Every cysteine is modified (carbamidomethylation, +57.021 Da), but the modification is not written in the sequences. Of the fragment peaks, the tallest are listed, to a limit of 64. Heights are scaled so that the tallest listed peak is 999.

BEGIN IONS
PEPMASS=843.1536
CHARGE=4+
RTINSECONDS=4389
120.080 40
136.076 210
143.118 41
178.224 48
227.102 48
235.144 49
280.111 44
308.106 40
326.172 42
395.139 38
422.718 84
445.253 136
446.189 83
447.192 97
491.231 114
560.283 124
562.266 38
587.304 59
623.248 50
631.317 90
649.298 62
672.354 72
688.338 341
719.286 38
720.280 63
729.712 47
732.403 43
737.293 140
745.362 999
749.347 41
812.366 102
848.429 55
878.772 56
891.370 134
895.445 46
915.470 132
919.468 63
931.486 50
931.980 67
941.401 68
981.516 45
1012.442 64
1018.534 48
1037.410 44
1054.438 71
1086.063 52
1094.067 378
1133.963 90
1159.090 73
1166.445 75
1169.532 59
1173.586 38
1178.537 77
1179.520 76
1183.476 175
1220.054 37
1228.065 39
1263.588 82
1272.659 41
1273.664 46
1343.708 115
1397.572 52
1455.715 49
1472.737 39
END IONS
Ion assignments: 445.253: y(4); 560.283: y(5) +D; 631.317: y(6) +A; 688.338: y(7) +G; 745.362: y(8) +G; 422.718: y(9)^2+ +V; 915.470: y(10) +A; 1455.715: y(16); 931.486: y(20)^2+; 1094.067: y(23)^2+ +PEV; 729.712: y(23)^3+; 308.106: b(2) +CF; 395.139: b(3) +S; 623.248: b(5) +ID; 737.293: b(6) +N; 891.370: b(8) +PG; 1054.438: b(9) +Y; 1183.476: b(10) +E; 1178.537: b(22)^2+; 1228.065: b(23)^2+ +V; 1263.588: b(24)^2+ +A; 719.286: b(6)-18; 1037.410: b(9)-17; 1166.445: b(10)-17; 1169.532: b(22)-18^2+; 280.111: a(2); 227.102: EP internal; 326.172: PEV internal; 447.192: PGYE internal; 120.080: immonium F; 136.076: immonium Y; 931.980: y(20)^2+ iso1
Ranking:
- CFSIDNPGYEPEVVAVHPGGETVAVGGADGNVR | very high, 99%
Monoisotopic mass: 3368.5732 Da | Intensity explained: 68% | Order not shown by the fragments: C1-F2, I4-D5, P7-G8, P11-V13, V14-H17, P18-T22, G30-R33

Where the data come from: Proteolytic enzyme: trypsin. Instrument used: Orbitrap Fusion Lumos. Fragmentation used: HCD.